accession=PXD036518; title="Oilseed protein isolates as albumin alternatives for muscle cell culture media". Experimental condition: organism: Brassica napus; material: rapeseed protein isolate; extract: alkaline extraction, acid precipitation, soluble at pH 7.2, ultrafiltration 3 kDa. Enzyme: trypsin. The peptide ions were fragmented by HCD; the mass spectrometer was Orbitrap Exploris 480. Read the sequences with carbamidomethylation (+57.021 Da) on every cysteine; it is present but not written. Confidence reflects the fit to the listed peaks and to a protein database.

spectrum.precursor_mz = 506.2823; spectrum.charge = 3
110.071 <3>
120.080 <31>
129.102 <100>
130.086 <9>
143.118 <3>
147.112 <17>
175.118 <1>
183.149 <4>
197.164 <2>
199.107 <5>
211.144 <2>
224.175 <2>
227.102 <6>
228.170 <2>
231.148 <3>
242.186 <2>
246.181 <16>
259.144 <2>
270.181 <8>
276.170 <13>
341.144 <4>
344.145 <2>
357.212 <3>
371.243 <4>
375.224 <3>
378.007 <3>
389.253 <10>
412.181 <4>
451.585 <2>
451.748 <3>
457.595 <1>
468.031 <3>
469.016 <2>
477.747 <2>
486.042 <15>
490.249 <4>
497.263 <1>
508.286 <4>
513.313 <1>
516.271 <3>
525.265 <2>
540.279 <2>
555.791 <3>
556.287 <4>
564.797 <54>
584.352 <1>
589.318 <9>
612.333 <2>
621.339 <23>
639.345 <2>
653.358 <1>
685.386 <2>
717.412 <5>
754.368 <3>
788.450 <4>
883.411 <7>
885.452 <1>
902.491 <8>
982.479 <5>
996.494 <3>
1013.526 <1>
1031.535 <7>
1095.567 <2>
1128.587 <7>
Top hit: FKLPENAKVDEVK (confident)
PTMs: none
Chemical formula: C69H113N17O21
Calculated mass: 1515.8297 Da
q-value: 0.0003
Observed mass: 1515.825 Da
Residues whose order the peaks leave open: none
Ion assignments:
imm F: 120.080
y1-18: 129.102
y1-17: 130.086
y1: 147.112
int LP-28: 183.149
int PE-28: 199.107
int LP: 211.144
int PE: 227.102
y2-18: 228.170
int KL: 242.186
y2: 246.181
b2-17: 259.144
b2: 276.170
int PEN: 341.144
int VDE: 344.145
y3-18: 357.212
b3-18: 371.243
y3: 375.224
b3: 389.253
int PENA: 412.181
y8^2: 451.748
y4: 490.249
y9^2: 516.271
int PENAK: 540.279
y10-18^2: 555.791
y10-17^2: 556.287
y10^2: 564.797
y5: 589.318
y11-18^2: 612.333
y11^2: 621.339
int PENAKV: 639.345
y12^2: 685.386
y6: 717.412
y7: 788.450
y8: 902.491
y9-18: 1013.526
y9: 1031.535
y10: 1128.587